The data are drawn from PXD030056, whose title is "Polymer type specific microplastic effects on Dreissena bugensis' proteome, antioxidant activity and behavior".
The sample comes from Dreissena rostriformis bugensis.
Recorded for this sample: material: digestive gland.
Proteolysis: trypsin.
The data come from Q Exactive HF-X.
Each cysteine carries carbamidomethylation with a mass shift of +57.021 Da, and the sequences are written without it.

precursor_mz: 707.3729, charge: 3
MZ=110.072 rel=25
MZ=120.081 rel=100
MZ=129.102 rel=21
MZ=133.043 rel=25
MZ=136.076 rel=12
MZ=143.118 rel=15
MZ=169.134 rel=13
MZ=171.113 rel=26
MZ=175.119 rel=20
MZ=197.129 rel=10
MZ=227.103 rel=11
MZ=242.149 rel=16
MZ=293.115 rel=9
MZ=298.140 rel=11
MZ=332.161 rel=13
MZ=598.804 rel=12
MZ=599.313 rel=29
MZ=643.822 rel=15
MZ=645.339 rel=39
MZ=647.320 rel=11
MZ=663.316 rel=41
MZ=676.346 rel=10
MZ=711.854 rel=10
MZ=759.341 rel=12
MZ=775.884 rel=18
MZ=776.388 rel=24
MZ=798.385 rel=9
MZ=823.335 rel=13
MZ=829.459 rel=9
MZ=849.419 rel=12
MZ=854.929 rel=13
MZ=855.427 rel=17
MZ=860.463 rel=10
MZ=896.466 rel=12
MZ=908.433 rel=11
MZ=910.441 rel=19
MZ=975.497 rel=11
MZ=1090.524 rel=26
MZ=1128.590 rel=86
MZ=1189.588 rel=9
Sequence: VAIQLNDTHPAMAIPELMR
Conf.: 90%
Formula: C92H154N26O27S2
Mass error: +2.4 ppm
Explained intensity: 36%
Cleavages seen: 7 of 18
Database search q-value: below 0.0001
Neutral mass: 2119.097 Da
Order not fixed by the main ion series: V1-A2, I3-Q4, N6-H9, P10-M12, A13-I14, P15-M18
Fragment matches: 110.07 imm H | 143.12 a2+ | 171.11 b2+ | 175.12 y1+ | 645.34 y5+ | 798.39 y14++ | 829.46 y7+ | 854.93 y15++ | 855.43 y15++ isotope | 910.44 y16-NH3++ | 975.50 y17++ | 1128.59 y10+